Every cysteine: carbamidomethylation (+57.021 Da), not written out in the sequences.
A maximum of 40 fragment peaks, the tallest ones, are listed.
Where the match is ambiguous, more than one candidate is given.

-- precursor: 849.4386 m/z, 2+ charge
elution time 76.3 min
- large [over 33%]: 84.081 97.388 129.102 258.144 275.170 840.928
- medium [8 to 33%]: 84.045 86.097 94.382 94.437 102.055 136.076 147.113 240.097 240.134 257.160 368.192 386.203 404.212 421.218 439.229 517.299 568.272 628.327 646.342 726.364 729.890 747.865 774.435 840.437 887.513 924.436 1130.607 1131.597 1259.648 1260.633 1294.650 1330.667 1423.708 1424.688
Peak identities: y1 +K (147.113) | y2 +Q (275.170) | y3 +E (404.212) | y4 +L (517.299) | y5 +E (646.342) | y6 +K (774.435) | y7 +L (887.513) | y9 +NE (1130.607) | y10 +E (1259.648) | y11 +A (1330.667) | y12(2+) +K (729.890) | b2 +[Gln->pyro-Glu]-QQ (240.097) | b3 +K (368.192) | b4 +A (439.229) | b5 +E (568.272) | b8 +NEL (924.436) | b11 +KEL (1294.650) | b12 +E (1423.708) | y1-H2O (129.102) | y2-H2O (257.160) | y2-NH3 (258.144) | y3-H2O (386.203) | y5-H2O (628.327) | b4-H2O (421.218) | a1 (84.045) | precursor-H2O(2+) (840.437) | precursor-NH3(2+) (840.928) | K-NH3 immonium (84.081) | L/I immonium (86.097) | E immonium (102.055)
Top candidate: [Gln->pyro-Glu]-QQKAENELKELEQK (almost certain, 99%)
Formula: C72H120N20O27; Matched intensity: 82%; Backbone bonds with an ion: 11 of 13; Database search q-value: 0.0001; Species: Homo sapiens

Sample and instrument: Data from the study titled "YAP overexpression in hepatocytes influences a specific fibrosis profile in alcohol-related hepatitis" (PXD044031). The specimen is from Homo sapiens. The sample: material: liver tissue; extract: insoluble fraction (RIPA pellet re-extraction). Digestion protease: trypsin. Run on Q Exactive Plus, fragmented with HCD.